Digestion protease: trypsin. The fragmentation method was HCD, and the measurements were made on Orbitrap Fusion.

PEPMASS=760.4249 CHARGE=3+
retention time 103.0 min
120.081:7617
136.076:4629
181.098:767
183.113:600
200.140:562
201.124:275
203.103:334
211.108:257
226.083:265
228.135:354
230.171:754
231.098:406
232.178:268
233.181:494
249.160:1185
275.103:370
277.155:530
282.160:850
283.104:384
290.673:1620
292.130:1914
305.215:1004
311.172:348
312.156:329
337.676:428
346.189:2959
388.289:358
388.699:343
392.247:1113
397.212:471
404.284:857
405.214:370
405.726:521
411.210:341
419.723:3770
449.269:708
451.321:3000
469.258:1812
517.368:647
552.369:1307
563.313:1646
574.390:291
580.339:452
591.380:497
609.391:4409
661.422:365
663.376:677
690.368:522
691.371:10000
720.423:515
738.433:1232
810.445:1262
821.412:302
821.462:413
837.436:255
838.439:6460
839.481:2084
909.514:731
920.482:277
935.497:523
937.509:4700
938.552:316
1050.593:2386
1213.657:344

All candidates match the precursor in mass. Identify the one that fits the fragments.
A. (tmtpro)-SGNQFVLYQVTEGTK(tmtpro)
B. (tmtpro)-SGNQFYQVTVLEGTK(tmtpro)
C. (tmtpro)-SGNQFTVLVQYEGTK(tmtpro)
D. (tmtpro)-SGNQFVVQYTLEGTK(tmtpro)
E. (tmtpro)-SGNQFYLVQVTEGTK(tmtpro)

A - (tmtpro)-SGNQFVLYQVTEGTK(tmtpro). Matched b and y ions by option: 14 for A, 9 for B, 9 for C, 10 for D and 12 for E.

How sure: 99%
Fragment annotation: 120.081 (immonium F), 136.076 (immonium Y), 183.113 (int. VT-18), 200.140 (int. QV-28), 201.124 (int. VT), 203.103 (int. TE-28), 228.135 (int. QV), 231.098 (int. TE), 249.160 (int. LY-28), 277.155 (int. LY), 292.130 (int. YQ), 305.215 (cleaved tag), 392.247 (b1), 405.214 (int. LYQ), 449.269 (b2), 451.321 (y1), 552.369 (y2), 563.313 (b3), 591.380 (y3-18), 609.391 (y3), 663.376 (a4), 691.371 (b4), 720.423 (y4-18), 738.433 (y4), 810.445 (a5), 821.412 (b5-17), 838.439 (b5), 839.481 (y5), 909.514 (a6), 920.482 (b6-17), 937.509 (b6), 938.552 (y6), 1050.593 (b7), 1213.657 (b8)